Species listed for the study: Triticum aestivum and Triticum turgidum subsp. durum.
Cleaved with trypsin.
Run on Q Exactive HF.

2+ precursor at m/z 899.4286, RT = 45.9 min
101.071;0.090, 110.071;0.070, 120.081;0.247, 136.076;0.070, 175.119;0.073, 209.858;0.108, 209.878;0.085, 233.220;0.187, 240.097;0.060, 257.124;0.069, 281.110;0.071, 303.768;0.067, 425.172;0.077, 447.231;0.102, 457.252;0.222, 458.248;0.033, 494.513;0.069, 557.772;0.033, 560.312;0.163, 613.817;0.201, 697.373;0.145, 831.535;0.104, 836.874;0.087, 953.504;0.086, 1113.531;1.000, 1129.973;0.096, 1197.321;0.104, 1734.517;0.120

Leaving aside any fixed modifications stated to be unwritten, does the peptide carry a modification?
Yes. To report: an iTRAQ 4-plex tag on the N-terminus.

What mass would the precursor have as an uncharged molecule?
Using (m/z − 1.00728) × 2, the mass is 1796.843 Da.

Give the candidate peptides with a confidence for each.
(+144.10)-SSQLHSSQNIFSGFD
P(correct): 0.99

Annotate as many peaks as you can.
y_2 281.110 | y_4 425.172 | b_3 447.231 | b_4 560.312 | b_5 697.373 | b_9 1113.531 | b_10^2 613.817 | Q immonium 101.071 | H immonium 110.071 | F immonium 120.081

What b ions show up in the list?
b3, b4, b5, b9 and b10.

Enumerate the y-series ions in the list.
y2 and y4.

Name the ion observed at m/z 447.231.
The identity of the m/z 447.231 peak is b_3: the first 3 residues (SSQ), charge 1+.